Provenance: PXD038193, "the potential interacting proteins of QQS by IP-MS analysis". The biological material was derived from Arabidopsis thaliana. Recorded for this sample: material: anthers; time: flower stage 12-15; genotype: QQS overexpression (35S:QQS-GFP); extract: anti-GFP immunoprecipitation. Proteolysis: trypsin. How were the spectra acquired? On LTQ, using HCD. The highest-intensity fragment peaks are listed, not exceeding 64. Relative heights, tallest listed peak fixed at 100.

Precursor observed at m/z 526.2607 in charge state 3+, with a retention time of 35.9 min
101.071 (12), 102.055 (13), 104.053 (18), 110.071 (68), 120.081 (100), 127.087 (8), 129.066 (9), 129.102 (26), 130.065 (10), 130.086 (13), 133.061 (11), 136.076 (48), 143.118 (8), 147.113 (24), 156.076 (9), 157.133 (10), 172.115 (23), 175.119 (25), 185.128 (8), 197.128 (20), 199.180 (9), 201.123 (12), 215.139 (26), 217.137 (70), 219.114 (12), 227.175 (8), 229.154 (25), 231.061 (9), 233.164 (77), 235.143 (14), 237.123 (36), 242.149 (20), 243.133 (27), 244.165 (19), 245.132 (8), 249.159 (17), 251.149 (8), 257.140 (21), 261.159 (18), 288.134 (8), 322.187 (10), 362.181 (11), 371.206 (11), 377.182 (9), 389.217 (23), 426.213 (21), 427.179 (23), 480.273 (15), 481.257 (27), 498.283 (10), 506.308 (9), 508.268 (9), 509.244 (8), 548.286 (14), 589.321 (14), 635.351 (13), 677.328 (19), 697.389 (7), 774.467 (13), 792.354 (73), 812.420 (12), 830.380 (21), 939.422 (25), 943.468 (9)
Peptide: MIGAGGFIGSHLC[Carbamidomethyl]EK
Reliability: 60%
Ion assignments:
ion	m/z
y1	147.113
y7	830.380
y8	943.468
b2	245.132
y1-H2O	129.102
y1-NH3	130.086
a2	217.137
int(IGA)	242.149
imm. E	102.055
imm. M	104.053
imm. H	110.071
imm. F	120.081